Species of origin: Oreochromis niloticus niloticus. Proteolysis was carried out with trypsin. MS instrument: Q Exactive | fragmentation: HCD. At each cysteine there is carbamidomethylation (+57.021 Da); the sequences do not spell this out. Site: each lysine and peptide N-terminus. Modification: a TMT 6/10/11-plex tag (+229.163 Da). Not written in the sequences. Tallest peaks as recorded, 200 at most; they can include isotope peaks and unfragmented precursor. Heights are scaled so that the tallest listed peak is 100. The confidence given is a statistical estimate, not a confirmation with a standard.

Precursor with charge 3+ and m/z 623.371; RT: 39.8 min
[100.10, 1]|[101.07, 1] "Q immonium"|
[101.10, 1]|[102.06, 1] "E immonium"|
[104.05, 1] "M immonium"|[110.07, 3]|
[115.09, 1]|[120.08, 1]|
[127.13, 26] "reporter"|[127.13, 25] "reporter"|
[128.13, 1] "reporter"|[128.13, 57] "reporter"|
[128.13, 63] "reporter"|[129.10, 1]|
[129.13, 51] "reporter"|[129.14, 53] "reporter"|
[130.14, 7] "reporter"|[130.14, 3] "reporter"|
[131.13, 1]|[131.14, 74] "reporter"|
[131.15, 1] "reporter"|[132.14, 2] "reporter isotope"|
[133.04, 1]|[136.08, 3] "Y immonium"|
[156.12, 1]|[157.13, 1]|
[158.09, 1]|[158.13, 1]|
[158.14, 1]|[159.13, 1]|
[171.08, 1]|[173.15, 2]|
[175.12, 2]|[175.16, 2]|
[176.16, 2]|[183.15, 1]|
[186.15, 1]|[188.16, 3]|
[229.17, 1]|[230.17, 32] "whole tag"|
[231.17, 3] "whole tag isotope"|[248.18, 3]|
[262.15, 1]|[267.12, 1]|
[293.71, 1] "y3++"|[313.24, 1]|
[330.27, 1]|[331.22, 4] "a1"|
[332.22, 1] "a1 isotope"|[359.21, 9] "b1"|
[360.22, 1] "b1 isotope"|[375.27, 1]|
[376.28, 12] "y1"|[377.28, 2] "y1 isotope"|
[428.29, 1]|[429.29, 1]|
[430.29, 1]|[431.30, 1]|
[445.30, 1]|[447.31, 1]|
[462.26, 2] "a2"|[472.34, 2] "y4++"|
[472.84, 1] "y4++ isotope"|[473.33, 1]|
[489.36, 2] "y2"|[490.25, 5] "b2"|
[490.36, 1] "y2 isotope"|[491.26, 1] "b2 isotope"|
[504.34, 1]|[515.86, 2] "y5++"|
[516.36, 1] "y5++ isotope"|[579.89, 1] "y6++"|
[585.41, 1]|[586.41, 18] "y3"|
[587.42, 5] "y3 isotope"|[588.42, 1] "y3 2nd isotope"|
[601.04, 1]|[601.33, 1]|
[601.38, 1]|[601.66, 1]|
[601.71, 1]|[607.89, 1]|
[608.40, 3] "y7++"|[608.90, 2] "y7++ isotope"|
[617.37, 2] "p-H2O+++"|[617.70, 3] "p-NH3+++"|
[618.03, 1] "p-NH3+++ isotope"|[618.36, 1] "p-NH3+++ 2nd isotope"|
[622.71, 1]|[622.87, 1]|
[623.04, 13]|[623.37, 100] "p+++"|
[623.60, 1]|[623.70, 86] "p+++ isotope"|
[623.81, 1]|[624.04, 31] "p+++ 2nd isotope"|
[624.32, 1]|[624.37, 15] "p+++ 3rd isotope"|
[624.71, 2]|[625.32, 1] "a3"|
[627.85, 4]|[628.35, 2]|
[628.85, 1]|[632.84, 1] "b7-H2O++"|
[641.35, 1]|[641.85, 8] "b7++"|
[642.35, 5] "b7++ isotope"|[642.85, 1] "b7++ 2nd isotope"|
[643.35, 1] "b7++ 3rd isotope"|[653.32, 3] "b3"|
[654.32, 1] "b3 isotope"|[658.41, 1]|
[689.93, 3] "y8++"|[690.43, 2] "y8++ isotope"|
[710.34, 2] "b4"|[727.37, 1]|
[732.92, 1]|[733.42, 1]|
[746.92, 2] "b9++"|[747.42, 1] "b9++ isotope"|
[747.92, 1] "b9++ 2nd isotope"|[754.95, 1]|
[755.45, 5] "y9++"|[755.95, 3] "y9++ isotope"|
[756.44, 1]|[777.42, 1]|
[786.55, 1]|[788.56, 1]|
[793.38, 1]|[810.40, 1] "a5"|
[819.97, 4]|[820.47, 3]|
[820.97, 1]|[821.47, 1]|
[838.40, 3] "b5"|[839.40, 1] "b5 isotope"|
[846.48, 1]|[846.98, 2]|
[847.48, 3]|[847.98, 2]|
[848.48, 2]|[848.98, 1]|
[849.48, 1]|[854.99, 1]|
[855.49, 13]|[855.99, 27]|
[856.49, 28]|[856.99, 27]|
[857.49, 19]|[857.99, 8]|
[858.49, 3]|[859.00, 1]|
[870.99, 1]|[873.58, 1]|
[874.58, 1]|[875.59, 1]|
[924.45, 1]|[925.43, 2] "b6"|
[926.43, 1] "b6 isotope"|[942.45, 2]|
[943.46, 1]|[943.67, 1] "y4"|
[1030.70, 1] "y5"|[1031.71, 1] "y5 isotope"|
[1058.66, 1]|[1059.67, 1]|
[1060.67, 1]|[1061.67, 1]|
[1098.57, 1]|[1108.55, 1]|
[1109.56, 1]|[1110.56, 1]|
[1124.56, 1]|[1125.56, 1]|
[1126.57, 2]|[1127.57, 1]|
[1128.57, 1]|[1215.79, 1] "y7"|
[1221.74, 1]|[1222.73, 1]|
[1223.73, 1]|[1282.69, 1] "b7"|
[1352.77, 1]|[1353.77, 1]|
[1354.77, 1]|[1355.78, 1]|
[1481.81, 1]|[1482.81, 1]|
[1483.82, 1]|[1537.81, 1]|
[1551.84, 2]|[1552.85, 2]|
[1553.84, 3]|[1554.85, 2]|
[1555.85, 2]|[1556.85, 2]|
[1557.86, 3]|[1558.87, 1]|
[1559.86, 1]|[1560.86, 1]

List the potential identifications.
EMYGQSKPLK (near certain, 99%)

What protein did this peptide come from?
adenosylhomocysteinase (AHCY, A0A669D1Q0), residues 39 to 48.